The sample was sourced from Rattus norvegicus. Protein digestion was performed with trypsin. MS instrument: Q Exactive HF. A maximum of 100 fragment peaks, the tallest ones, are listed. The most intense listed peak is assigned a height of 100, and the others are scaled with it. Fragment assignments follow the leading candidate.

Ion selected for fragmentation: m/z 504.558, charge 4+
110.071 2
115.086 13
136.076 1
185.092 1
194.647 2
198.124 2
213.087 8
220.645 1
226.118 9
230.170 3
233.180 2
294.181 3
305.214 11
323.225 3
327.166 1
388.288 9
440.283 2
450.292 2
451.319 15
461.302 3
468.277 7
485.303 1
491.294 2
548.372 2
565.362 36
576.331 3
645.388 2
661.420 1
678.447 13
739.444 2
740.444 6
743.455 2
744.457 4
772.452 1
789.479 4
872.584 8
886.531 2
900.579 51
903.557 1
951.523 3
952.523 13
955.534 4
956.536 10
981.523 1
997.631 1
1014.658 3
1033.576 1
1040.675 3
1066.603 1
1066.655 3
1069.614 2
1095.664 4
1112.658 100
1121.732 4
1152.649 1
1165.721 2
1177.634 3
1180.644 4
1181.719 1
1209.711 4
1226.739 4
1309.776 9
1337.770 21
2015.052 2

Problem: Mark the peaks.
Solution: 136.076 is imm(Y); 185.092 is PD-CO internal; 198.124 is PQ-CO internal; 213.087 is PD internal; 226.118 is PQ internal; 305.214 is tag ion; 440.283 is a1; 451.319 is y1; 468.277 is b1; 565.362 is y2; 645.388 is K[+304.2071]PD internal; 661.420 is y3-NH3; 678.447 is y3; 789.479 is y4-NH3; 872.584 is a2; 886.531 is y5-NH3; 900.579 is b2; 903.557 is y5; 997.631 is b3; 1112.658 is b4; 1181.719 is a5; 1209.711 is b5; 1309.776 is a6; 1337.770 is b6

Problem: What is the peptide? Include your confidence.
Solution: [+304.2071]-YK[+304.2071]PDPQINK[+304.2071] (secure, 99%)

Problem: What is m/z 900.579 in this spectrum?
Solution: m/z 900.579 is due to b2, that is, the first 2 residues (YK), charge 1+.

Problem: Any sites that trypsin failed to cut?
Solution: None.